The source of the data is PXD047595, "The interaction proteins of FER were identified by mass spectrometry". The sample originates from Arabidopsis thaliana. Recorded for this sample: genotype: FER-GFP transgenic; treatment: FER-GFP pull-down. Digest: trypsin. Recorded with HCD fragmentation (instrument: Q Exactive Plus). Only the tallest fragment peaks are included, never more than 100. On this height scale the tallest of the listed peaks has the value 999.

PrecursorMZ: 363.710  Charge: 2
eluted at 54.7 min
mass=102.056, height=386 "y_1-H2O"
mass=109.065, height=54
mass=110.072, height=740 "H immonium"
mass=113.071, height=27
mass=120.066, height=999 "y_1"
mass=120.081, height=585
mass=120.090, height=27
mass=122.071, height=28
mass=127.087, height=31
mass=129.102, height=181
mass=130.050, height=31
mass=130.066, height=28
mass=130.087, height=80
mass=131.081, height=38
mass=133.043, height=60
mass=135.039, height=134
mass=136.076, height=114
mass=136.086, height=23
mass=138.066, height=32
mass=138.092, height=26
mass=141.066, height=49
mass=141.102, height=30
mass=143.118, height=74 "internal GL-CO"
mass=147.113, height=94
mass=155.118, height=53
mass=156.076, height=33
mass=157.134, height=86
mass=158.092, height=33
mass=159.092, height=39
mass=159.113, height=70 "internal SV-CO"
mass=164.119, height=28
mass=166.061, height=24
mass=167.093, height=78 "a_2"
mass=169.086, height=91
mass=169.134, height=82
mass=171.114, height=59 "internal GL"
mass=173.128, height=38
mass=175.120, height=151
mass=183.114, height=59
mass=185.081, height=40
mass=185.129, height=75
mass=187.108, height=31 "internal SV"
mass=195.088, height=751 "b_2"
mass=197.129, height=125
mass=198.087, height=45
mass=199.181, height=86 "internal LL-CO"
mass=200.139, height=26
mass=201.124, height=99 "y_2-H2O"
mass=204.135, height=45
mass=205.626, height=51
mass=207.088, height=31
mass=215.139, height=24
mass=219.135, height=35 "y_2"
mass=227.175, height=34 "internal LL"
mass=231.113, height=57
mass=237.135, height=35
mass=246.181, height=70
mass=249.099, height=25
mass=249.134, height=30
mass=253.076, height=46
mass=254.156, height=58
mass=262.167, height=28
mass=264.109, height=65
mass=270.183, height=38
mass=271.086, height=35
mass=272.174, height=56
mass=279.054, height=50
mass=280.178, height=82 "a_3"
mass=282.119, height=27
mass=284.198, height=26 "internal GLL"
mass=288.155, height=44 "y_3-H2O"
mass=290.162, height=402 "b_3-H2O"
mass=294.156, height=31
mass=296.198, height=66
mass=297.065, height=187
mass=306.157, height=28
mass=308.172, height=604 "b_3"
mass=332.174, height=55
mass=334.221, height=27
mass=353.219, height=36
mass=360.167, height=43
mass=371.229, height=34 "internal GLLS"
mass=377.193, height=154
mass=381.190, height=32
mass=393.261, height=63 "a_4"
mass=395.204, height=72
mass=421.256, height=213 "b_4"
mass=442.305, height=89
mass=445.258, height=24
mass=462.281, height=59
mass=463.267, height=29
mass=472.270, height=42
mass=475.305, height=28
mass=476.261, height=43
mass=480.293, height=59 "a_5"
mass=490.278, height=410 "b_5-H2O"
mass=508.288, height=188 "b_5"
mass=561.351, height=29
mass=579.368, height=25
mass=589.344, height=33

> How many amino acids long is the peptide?
7 amino acid residues.

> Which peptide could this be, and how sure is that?
HGLLSVT
Match confidence: 0.99

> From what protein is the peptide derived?
Chaperonin 60 subunit alpha 1, chloroplastic (CPN60A1, P21238), residues 146 to 152 (shared; other genes: 1).

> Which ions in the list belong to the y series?
y1 and y2.

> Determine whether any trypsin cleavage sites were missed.
None present.